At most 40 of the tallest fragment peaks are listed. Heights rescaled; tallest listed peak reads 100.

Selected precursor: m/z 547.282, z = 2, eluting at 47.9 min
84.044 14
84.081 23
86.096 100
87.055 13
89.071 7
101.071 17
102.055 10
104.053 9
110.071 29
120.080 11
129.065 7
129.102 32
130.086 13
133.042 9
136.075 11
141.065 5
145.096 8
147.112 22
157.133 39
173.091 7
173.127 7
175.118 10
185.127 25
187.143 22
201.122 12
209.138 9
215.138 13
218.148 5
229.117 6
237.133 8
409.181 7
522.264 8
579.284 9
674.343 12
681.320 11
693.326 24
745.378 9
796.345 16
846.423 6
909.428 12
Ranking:
1. ALLDSGTMGTK | 90%
Monoisotopic mass: 1092.5485 Da
Share of listed intensity explained: 52%
Bonds covered: 4 of 10
Protein's organism: Sparus aurata
Measured neutral mass: 1092.549 Da
Residues the ladder does not order: A1-L2, S5-T10
Peak identities: imm(L/I) (86.096); a2 (157.133); y1-H2O (129.102); b2 (185.127); imm(K-NH3) (84.081); y1 (147.112); y8 (796.345); y1-NH3 (130.086); internal LD-CO (201.122); y9 (909.428); y7 (681.320); imm(M) (104.053); internal LD (229.117)

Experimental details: The sample comes from Sparus aurata. The sample: material: skin mucus; treatment: hypoxia. Digested with trypsin. Acquisition was done on Q Exactive.